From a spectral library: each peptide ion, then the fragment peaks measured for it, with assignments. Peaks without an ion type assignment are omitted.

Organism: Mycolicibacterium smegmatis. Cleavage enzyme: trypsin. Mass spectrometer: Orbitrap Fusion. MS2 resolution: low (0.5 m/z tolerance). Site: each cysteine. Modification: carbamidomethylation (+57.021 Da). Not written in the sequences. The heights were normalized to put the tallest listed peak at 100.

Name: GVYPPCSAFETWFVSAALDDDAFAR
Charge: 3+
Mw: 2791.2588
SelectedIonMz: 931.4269
mz: [120.20, 129.11, 136.03, 157.13, 159.04, 175.13, 197.15, 229.13, 320.17, 405.27, 464.19, 579.34, 694.39, 809.34, 810.28, 922.40, 923.39, 993.47, 994.33, 1064.52, 1090.57, 1151.57, 1152.56, 1191.44, 1250.66, 1397.67]
ab: [33, 20, 100, 24, 82, 68, 20, 29, 25, 19, 66, 36, 44, 77, 44, 89, 33, 70, 33, 25, 21, 61, 25, 19, 28, 19]
assignment: ["F immonium", "a2", "Y immonium", "b2", "W immonium", "y1", "y3^2+", "y2-NH3", "b3", "y7^2+", "y4", "y5", "y6", "y7", "y7 iso1", "y8", "y8 iso1", "y9", "y9 iso1", "y10", "b10-H2O", "y11", "y11 iso1", "b11-H2O or b22-H2O^2+", "y12", "y13"]
Certainty: very high, 99%

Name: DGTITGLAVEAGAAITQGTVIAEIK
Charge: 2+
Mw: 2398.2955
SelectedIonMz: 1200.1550
mz: [129.14, 147.02, 256.02, 274.01, 387.16, 442.30, 460.28, 488.16, 527.25, 573.44, 640.26, 658.26, 672.49, 711.29, 729.40, 773.45, 810.51, 830.40, 836.10, 958.50, 1010.62, 1059.63, 1060.64, 1172.63, 1227.53, 1243.75, 1244.77, 1314.66, 1371.77, 1372.78]
ab: [12, 20, 38, 49, 24, 24, 33, 28, 95, 52, 41, 41, 29, 62, 37, 21, 32, 31, 19, 19, 19, 100, 37, 14, 10, 33, 16, 14, 38, 40]
assignment: ["y1-H2O", "y1", "b3-H2O", "b3", "b4", "y4-H2O", "y4", "b5", "b6-H2O", "y5", "b7-H2O", "b7", "y6", "b8-H2O", "b8", "y7", "b9-H2O", "y8", "y17^2+", "y9", "b11-H2O", "y10", "y10 iso1", "y11", "b14", "y12", "y12 iso1", "y13", "y14", "y14 iso1"]
Certainty: very high, 99%

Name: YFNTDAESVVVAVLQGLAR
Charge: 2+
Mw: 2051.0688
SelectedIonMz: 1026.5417
mz: [120.23, 175.09, 229.14, 246.18, 283.17, 311.17, 399.20, 416.29, 425.13, 527.31, 544.28, 623.30, 641.26, 657.38, 658.39, 694.35, 712.33, 756.47, 824.33, 825.31, 827.53, 828.54, 926.59, 927.61, 1010.50, 1124.70, 1211.74, 1212.70, 1340.88, 1341.84, 1411.76, 1412.79]
ab: [10, 31, 8, 12, 73, 41, 11, 34, 19, 13, 25, 12, 14, 56, 22, 16, 10, 43, 12, 6, 100, 47, 90, 54, 11, 36, 79, 71, 43, 35, 23, 18]
assignment: ["F immonium", "y1", "y2-NH3", "y2", "a2", "b2", "y4-NH3", "y4", "b3", "y5-NH3", "y5", "b5-H2O", "b5", "y6", "y6 iso1", "b6-H2O", "b6", "y7", "b7-NH3", "b7-NH3 iso1", "y8", "y8 iso1", "y9", "y9 iso1", "b9-NH3", "y11", "y12", "y12 iso1", "y13", "y13 iso1", "y14", "y14 iso1"]
Certainty: very high, 99%

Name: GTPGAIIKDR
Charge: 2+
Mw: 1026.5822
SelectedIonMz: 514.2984
mz: [131.13, 159.05, 175.13, 238.11, 290.17, 358.36, 386.78, 418.21, 419.18, 426.52, 435.39, 505.42, 531.36, 532.35, 644.43, 645.41, 715.47, 716.43, 772.48, 773.44, 869.54, 870.48]
ab: [8, 5, 14, 2, 2, 6, 12, 11, 2, 3, 100, 8, 22, 4, 15, 3, 11, 3, 33, 9, 20, 6]
assignment: ["a2", "b2", "y1", "b3-H2O", "y2", "y6^2+", "y7^2+", "y3", "y3 iso1", "y8-H2O^2+", "y8^2+", "precursor-H2O^2+", "y4", "y4 iso1", "y5", "y5 iso1", "y6", "y6 iso1", "y7", "y7 iso1", "y8", "y8 iso1"]
Certainty: very high, 99%

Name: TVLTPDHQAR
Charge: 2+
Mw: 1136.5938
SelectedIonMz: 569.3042
mz: [157.11, 158.13, 173.11, 175.14, 201.09, 362.23, 374.32, 511.28, 626.27, 723.34, 724.36, 824.56, 937.58]
ab: [8, 24, 100, 73, 41, 26, 46, 32, 16, 62, 15, 14, 39]
assignment: ["y1-H2O", "y1-NH3", "a2", "y1", "b2", "y6^2+", "y3", "y4", "y5", "y6", "y6 iso1", "y7", "y8"]
Certainty: very high, 99%